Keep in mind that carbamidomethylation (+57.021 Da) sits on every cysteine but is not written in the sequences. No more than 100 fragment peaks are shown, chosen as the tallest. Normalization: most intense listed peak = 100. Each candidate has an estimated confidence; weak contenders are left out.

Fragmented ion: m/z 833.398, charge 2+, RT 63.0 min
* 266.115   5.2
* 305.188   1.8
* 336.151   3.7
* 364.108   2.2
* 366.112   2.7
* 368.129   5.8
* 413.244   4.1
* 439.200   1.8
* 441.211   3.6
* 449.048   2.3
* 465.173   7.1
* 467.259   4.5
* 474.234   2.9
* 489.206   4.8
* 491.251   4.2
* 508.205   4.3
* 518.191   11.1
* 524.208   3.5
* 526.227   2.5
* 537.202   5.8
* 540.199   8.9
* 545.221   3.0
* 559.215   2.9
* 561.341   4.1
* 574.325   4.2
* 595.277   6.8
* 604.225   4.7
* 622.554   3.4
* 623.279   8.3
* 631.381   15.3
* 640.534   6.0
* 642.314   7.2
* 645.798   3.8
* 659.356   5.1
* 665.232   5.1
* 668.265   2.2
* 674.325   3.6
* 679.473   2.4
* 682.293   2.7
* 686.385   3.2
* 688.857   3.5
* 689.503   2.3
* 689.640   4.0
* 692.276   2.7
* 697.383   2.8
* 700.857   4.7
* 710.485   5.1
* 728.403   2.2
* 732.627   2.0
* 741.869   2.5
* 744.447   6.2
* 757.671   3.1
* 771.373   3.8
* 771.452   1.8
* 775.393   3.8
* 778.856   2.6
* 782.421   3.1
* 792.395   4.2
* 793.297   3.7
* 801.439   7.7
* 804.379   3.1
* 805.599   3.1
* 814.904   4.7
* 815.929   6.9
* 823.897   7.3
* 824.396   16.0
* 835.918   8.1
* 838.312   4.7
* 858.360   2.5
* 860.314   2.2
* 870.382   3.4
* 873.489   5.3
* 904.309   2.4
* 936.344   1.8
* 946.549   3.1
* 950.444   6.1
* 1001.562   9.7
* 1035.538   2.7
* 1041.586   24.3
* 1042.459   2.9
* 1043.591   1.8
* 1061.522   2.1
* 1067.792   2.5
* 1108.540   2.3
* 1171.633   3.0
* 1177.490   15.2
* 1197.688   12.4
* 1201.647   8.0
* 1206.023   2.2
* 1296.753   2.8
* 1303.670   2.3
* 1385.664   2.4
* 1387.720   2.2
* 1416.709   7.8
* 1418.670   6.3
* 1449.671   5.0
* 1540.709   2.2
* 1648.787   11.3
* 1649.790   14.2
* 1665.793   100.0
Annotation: 305.188 y3 | 631.381 y7 | 744.447 y8 | 873.489 y9 | 1001.562 y10 | 1201.647 y12 | 465.173 b4 | 665.232 b6 | 793.297 b7 | 1177.490 b11 | 700.857 y14-17^2 | 518.191 b5-18 | 1042.459 b10-64 | 824.396 precursor-18^2 | 1665.793 precursor
Ranking:
#1 M(ox)TN(deam)TAEQEIAALASAK 50%
#2 another sequence or form 50%
Precursor neutral mass: 1664.781 Da

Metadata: The digest was prepared with trypsin. Acquisition was done on timsTOF Pro.